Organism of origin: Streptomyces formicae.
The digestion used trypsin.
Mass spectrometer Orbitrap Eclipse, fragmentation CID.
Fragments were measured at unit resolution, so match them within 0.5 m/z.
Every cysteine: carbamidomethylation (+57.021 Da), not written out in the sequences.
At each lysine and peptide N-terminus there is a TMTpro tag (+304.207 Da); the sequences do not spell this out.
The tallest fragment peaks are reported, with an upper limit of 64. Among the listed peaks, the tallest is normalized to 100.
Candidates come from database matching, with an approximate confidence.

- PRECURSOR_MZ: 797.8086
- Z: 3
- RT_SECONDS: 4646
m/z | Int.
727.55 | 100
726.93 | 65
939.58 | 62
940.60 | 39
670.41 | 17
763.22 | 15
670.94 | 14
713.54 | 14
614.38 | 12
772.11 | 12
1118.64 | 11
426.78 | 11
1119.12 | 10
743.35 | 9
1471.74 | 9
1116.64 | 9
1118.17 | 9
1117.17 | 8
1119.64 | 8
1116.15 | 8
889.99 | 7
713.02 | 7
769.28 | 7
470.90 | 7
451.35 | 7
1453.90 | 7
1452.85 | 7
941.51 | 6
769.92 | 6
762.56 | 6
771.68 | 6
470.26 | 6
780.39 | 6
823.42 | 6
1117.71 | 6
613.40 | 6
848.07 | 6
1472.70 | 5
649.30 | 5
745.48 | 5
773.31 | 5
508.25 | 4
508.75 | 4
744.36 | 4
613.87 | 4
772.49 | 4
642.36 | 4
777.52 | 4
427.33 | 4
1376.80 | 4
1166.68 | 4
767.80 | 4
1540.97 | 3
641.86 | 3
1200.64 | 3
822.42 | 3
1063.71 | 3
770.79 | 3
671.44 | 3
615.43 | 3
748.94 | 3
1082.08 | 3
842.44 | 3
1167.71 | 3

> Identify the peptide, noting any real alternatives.
KDYPLGGIPVEYK 0.99

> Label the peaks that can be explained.
451.35  y1 +K
614.38  y2 +Y
743.35  y3 +E
842.44  y4 +V
939.58  y5 +P
470.26  y5^2
1166.68  y8 +GGI
1376.80  y10 +PL
426.78  b2^2 +KD
613.40  b5^2 +YPL
641.86  b6^2 +G
670.41  b7^2 +G
1452.85  b8 +I
726.93  b8^2
615.43  y2 isotope
744.36  y3 isotope
940.60  y5 isotope
1167.71  y8 isotope
1453.90  b8 isotope

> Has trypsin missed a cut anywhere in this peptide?
Yes; the enzyme missed 1, after K1.

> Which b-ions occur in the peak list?
b2, b5, b6, b7 and b8.

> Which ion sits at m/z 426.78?
m/z 426.78 is identified as b2^2, representing the first 2 residues (KD), charge 2+.

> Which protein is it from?
NADH-quinone oxidoreductase subunit C (nuoC, A0ABY3WJ96), residues 223 to 235.